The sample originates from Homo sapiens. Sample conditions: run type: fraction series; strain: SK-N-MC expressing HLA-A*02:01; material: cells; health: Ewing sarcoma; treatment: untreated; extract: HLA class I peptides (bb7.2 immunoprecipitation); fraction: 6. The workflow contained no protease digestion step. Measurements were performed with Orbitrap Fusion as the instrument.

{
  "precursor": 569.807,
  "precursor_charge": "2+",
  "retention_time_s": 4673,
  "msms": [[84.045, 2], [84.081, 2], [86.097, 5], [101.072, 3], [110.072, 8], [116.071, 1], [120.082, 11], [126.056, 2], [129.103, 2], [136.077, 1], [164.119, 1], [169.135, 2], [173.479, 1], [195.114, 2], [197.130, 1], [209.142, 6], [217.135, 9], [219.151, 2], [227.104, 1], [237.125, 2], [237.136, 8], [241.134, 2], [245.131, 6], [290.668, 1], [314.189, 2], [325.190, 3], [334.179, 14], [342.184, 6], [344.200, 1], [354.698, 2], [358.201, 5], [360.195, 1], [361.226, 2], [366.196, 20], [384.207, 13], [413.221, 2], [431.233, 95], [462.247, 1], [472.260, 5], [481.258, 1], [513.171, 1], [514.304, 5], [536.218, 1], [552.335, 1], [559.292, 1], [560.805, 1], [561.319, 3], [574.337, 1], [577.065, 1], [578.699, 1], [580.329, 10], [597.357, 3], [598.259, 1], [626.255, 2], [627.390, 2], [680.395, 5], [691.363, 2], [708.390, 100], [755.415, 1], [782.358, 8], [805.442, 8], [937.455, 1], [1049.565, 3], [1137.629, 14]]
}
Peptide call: HVFPVQPPFA (0.99)
Molecular formula: C57H79N13O12
Theoretical neutral mass: 1137.5971 Da
Matched intensity: 82%
Bond coverage: 8 of 9
Protein: Nucleoporin NDC1 (NDC1, Q9BTX1)
Residues: 299-308
Taxon: Homo sapiens
Precursor neutral mass: 1137.599 Da
Marked peaks:
imm(Q-NH3): 84.05
imm(Q): 101.07
imm(H): 110.07
imm(F): 120.08
int. PV-CO: 169.14
int. PP: 195.11
int. PV: 197.13
a(2): 209.14
int. FP-CO: 217.14
y(2): 237.13
b(2): 237.14
int. FP: 245.13
b(5) 2+: 290.67
int. PVQ: 325.19
y(3): 334.18
int. PPF: 342.18
int. VFP: 344.20
b(6) 2+: 354.70
b(3)-H2O: 366.20
b(3): 384.21
y(4)-H2O: 413.22
y(4): 431.23
int. FPVQ: 472.26
b(4): 481.26
a(5): 552.34
y(5): 559.29
parent-H2O 2+: 560.81
b(5): 580.33
a(6): 680.40
b(6)-NH3: 691.36
b(6): 708.39
y(7): 755.42
b(7): 805.44
b(9): 1049.57